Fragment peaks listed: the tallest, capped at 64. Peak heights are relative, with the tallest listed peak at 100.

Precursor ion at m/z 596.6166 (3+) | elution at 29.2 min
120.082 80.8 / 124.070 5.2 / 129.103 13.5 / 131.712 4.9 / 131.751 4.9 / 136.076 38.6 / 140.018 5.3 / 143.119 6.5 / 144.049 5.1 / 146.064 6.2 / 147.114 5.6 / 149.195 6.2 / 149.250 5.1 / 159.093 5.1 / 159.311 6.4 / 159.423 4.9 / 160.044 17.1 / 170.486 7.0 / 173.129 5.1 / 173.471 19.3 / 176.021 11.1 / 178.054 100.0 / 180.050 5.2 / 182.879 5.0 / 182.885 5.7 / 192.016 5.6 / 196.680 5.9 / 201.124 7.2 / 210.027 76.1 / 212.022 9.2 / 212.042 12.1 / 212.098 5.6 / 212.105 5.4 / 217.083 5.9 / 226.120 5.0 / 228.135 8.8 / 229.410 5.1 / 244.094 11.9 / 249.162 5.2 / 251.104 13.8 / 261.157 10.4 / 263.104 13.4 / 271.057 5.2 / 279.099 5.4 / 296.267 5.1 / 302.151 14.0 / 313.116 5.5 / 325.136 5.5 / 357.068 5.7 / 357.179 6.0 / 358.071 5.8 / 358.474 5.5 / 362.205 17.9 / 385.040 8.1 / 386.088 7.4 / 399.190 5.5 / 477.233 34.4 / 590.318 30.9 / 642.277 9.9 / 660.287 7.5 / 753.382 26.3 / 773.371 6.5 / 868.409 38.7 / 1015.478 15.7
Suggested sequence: INESESLFDYIDTNK
Estimated confidence: 99%
Molecular formula: C78H118N18O30
Calculated monoisotopic mass: 1786.8261 Da
Error: +1.0 ppm
Matched intensity: 41%
Bonds covered: 11 of 14
Species: Kuenenia stuttgartiensis
Measured neutral mass: 1786.828 Da
Residues the ladder does not order: I1-N2, S4-S6
Identified fragments: y1 at 147.11; y2 at 261.16; y3 at 362.21; y4 at 477.23; y5 at 590.32; y6 at 753.38; y7 at 868.41; y8 at 1015.48; b2 at 228.14; b3 at 357.18; b6 at 660.29; b7 at 773.37; y1-H2O at 129.10; b6-H2O at 642.28; immonium F at 120.08; immonium Y at 136.08

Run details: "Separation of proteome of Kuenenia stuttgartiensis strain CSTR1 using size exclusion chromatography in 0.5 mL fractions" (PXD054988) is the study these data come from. Sampled organism(s): Candidatus Kuenenia stuttgartensis. enzyme=trypsin. Fragmentation by HCD; spectra measured on Orbitrap Fusion.